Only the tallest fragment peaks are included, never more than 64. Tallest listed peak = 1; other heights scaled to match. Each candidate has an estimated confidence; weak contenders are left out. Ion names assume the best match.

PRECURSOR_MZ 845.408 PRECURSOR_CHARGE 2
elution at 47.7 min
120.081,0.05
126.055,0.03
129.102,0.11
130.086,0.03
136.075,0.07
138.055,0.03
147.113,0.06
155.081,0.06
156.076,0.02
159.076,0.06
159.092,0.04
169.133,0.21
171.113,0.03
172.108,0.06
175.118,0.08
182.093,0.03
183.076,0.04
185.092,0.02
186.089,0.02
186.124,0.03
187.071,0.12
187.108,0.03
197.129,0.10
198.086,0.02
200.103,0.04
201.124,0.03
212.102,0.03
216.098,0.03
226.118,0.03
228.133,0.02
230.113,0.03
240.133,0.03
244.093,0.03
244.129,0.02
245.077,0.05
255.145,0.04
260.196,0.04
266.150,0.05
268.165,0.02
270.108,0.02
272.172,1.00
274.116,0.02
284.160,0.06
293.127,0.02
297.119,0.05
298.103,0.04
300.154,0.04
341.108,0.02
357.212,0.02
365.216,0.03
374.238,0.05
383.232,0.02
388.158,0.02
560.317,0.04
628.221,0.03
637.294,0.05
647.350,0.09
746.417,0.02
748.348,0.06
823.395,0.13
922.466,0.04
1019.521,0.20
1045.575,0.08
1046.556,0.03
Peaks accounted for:
- 147.113: y1 +K
- 260.196: y2 +I
- 374.238: y3 +N
- 560.317: y4 +W
- 647.350: y5 +S
- 746.417: y6 +V
- 1045.575: y9 +PTT
- 200.103: b2 +QA
- 129.102: y1-H2O
- 130.086: y1-NH3
- 357.212: y3-NH3
- 182.093: b2-H2O
- 183.076: b2-NH3
- 297.119: b3-H2O
- 298.103: b3-NH3
- 628.221: b6-NH3
- 172.108: a2
- 159.092: imm W
Match: QADENSPTTVSWNIK (prob. 99%)
Molecular formula: C72H112N20O27 | Bond coverage: 8 of 14 | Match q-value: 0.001 | Specificity: one end was not made by the enzyme | Residues whose order the peaks leave open: Q1-A2, D3-S6, P7-T9

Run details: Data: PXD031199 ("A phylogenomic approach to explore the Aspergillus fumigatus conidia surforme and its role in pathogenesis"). The sample: material: conidial surface peptides (trypsin shaving); medium: potato dextrose agar. Digested with trypsin. Which instrument? Q Exactive HF.